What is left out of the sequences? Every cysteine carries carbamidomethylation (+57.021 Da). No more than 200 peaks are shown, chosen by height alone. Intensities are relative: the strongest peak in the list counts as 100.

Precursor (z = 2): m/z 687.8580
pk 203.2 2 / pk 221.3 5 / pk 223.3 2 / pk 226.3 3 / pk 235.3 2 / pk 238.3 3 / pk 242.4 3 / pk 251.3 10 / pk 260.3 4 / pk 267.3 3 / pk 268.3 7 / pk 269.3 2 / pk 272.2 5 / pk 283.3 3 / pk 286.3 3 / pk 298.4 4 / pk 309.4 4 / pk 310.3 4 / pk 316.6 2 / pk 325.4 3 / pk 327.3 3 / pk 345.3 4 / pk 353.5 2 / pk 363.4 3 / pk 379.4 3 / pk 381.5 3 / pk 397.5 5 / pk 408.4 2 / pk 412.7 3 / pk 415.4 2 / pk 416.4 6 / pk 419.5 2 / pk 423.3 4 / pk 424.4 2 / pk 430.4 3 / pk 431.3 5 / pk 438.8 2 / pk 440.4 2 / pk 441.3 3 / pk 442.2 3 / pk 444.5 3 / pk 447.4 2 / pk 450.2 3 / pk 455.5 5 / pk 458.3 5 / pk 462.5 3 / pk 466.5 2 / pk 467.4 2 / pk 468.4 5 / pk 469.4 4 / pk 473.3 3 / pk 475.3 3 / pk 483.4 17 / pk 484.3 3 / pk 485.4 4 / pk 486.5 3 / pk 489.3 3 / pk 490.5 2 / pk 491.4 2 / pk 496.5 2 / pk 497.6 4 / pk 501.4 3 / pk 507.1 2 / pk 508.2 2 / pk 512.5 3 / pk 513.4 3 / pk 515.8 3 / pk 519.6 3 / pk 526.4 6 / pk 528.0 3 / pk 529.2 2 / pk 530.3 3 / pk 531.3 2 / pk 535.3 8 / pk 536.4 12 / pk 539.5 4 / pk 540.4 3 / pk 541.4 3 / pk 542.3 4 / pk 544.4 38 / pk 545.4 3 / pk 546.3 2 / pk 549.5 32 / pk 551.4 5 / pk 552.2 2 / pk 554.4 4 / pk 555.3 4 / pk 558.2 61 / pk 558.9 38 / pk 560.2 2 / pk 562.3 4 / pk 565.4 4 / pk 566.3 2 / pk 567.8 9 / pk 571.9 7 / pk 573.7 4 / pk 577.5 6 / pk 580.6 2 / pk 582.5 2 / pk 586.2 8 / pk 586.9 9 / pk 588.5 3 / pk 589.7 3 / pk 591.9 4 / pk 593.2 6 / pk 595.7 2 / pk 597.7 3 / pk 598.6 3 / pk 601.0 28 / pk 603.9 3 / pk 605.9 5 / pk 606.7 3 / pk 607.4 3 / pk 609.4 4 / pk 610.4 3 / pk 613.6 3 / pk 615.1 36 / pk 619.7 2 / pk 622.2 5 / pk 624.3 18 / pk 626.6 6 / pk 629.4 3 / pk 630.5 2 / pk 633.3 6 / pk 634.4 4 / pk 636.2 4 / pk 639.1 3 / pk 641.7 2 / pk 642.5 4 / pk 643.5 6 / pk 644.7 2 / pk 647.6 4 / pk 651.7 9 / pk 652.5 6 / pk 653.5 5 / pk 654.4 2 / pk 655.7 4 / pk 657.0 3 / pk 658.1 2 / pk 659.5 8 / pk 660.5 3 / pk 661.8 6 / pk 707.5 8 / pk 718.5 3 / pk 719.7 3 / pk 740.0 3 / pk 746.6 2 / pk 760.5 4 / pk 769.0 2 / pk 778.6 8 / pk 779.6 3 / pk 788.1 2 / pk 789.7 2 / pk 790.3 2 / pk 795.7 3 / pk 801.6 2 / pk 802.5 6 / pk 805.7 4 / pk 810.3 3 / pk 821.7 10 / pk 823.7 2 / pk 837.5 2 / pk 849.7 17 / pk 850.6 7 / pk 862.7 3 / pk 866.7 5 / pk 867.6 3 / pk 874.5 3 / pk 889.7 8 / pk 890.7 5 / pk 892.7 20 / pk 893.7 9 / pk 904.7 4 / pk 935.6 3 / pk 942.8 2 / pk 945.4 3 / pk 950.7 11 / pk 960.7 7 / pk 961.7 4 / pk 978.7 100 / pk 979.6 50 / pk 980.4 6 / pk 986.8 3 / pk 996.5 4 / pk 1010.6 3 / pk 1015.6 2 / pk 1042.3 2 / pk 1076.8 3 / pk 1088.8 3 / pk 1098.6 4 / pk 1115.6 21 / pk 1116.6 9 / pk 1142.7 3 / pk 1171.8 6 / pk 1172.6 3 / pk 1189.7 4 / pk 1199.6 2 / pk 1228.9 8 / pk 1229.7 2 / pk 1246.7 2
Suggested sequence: (-17.03)-QGGTRPPTAEHLK
Posterior probability: 99%
Other possibilities: none close
Chemical formula: C59H95N19O19 | Theoretical neutral mass: 1373.7052 Da | Cleavages seen: 7 of 12 | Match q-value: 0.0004 | Organism: Drosophila melanogaster | Measured neutral mass: 1373.701 Da
Assigned peaks: 978.7 is b10 | 979.6 is b10 isotope | 615.1 is b12 2+ | 549.5 is b11-H2O 2+ | 1115.6 is b11 | 892.7 is y8 | 483.4 is b5 | 849.7 is b9 | 950.7 is a10 | 893.7 is y8 isotope | 1116.6 is b11 isotope | 659.5 is b7-H2O | 1228.9 is b12 | 960.7 is b10-H2O | 850.6 is b9 isotope | 526.4 is y4 | 397.5 is y3 | 1098.6 is b11-NH3 | 260.3 is y2 | 961.7 is b10-H2O isotope | 327.3 is b4 | 484.3 is b5 isotope | 226.3 is b3 | 1229.7 is b12 isotope

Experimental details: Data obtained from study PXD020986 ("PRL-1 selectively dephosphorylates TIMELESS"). The sample originates from Drosophila melanogaster. The sample: strain: S2; material: cells, immunoprecipitated gel band. Enzyme used for proteolysis: trypsin. Acquired on LTQ Orbitrap Elite with CID. Expect fragment mass errors of up to 0.5 m/z.